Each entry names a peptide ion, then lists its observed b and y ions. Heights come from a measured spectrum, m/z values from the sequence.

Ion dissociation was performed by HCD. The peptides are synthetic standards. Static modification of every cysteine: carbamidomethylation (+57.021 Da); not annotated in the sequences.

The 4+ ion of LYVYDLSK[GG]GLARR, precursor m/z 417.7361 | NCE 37
646.857 (1000) (y10++);
507.812 (990) (y8++);
565.325 (660) (y9++);
451.270 (520) (y7++);
175.119 (400) (y1);
277.155 (310) (b2);
407.754 (180) (y6++);
696.391 (110) (y11++);
572.363 (100) (y5);
286.685 (70) (y5++);
376.223 (40) (b3);
901.533 (30) (y7);
402.257 (20) (y3);
515.341 (20) (y4);
814.501 (20) (y6)

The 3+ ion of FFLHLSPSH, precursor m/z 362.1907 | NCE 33
156.077 (1000) (y1);
340.162 (560) (y3);
339.172 (540) (y6++);
427.194 (420) (y4);
243.109 (250) (y2);
540.278 (250) (y5);
677.337 (110) (y6);
395.714 (60) (y7++);
295.144 (30) (b2);
469.248 (20) (y8++);
545.287 (20) (b4)

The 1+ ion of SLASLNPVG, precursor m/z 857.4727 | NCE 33
272.160 (1000) (y3);
386.203 (410) (y4);
201.123 (360) (b2);
359.193 (220) (b4);
586.320 (90) (y6);
472.277 (80) (b5);
175.108 (50) (y2);
683.372 (30) (b7);
499.287 (20) (y5);
782.441 (20) (b8)

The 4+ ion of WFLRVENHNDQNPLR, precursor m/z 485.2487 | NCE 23
584.636 (1000) (y14+++);
535.613 (500) (y13+++);
385.256 (333) (y3);
499.299 (167) (y4);
193.132 (125) (y3++);
720.344 (125) (b11++);
480.565 (83) (b11+++);
627.357 (83) (y5);
777.366 (83) (b12++);
175.119 (42) (y1);
334.155 (42) (b2);
437.879 (42) (b10+++);
497.919 (42) (y12+++);
518.580 (42) (b12+++);
554.268 (42) (y9++);
656.315 (42) (b10++);
742.384 (42) (y6)

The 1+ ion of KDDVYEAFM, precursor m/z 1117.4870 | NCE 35
359.156 (1000) (b3);
244.129 (920) (b2);
458.225 (670) (b4);
821.368 (580) (b7);
750.330 (480) (b6);
621.288 (390) (b5);
968.436 (270) (b8);
297.127 (170) (y2);
150.058 (50) (y1);
368.164 (30) (y3)

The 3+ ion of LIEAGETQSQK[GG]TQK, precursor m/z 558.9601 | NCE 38
833.448 (1000) (y6);
618.357 (440) (y4);
376.219 (410) (y3);
1062.554 (330) (y8);
147.113 (320) (y1);
227.175 (310) (b2);
961.506 (230) (y7);
746.416 (180) (y5);
275.171 (130) (y2);
1248.618 (100) (y10)

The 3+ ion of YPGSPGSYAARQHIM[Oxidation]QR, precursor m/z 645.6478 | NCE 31
765.883 (1000) (y13++);
837.910 (839) (y15++);
645.330 (387) (y10++);
809.399 (204) (y14++);
886.436 (183) (y16++);
405.177 (151) (b4);
261.123 (108) (b2);
717.357 (97) (y12++);
318.145 (65) (b3);
175.119 (54) (y1);
688.846 (54) (y11++);
563.799 (21) (y9++)

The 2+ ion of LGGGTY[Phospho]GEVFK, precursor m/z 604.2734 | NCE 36
1094.455 (1000) (y10);
822.343 (910) (y6);
294.181 (900) (y2);
579.314 (780) (y5);
147.113 (640) (y1);
171.113 (550) (b2);
462.199 (520) (y7++);
393.250 (450) (y3);
1037.434 (370) (y9);
490.710 (340) (y8++);
980.412 (330) (y8);
923.391 (280) (y7);
228.134 (160) (b3);
522.292 (120) (y4);
519.221 (70) (y9++);
815.297 (50) (b8);
547.731 (30) (y10++);
285.156 (10) (b4);
386.203 (10) (b5)

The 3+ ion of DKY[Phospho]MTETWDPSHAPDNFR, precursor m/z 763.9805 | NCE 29
520.749 (1000) (y9++);
648.310 (650) (y5);
719.347 (390) (y6);
1250.443 (390) (b9);
1040.491 (280) (y9);
428.707 (270) (y7++);
1023.906 (260) (y16++);
487.159 (190) (b3);
836.871 (170) (y14++);
578.263 (160) (y10++);
436.230 (150) (y3);
721.826 (150) (y12++);
821.816 (130) (b13++);
856.406 (120) (y7);
902.391 (120) (y15++);
786.297 (110) (b12++);
244.129 (90) (b2);
618.199 (90) (b4);
848.290 (90) (b6);
949.337 (80) (b7);
943.438 (70) (y8);
1135.417 (70) (b8);
472.223 (60) (y8++);
671.302 (60) (y11++);
1155.518 (60) (y10);
927.856 (50) (b15++);
175.119 (40) (y1);
625.725 (20) (b9++);
1434.528 (20) (b11);
674.252 (10) (b10++)